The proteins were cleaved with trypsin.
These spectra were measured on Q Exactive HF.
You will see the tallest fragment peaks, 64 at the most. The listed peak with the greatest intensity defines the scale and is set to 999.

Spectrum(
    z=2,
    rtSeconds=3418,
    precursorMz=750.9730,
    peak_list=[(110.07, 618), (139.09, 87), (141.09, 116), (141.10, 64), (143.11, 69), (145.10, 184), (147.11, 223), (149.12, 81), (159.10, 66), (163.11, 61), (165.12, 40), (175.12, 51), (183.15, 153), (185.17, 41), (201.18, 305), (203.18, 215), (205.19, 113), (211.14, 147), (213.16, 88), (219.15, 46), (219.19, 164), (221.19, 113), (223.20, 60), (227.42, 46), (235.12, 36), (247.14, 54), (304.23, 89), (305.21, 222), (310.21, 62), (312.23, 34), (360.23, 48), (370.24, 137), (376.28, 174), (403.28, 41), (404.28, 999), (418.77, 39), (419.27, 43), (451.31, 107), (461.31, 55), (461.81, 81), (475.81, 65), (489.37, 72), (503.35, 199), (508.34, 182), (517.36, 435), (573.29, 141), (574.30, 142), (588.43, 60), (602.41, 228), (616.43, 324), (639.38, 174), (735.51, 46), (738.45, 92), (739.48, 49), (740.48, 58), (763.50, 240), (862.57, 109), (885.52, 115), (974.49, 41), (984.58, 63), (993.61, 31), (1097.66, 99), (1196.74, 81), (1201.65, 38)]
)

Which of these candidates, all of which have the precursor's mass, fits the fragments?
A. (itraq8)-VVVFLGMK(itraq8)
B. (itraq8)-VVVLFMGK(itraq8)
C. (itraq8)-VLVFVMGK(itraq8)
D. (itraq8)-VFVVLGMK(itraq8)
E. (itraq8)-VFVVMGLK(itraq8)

(itraq8)-VLVFVMGK(itraq8) (C).

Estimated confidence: almost certain, 99%
Assigned peaks: 451.31: y1 +K(itraq8), 508.34: y2 +G, 639.38: y3 +M, 738.45: y4 +V, 885.52: y5 +F, 984.58: y6 +V, 1097.66: y7 +L, 404.28: b1 +(itraq8)-V, 517.36: b2 +L, 616.43: b3 +V, 763.50: b4 +F, 862.57: b5 +V, 993.61: b6 +M, 376.28: a1, 489.37: a2, 588.43: a3, 360.23: internal LVF, 305.21: intact tag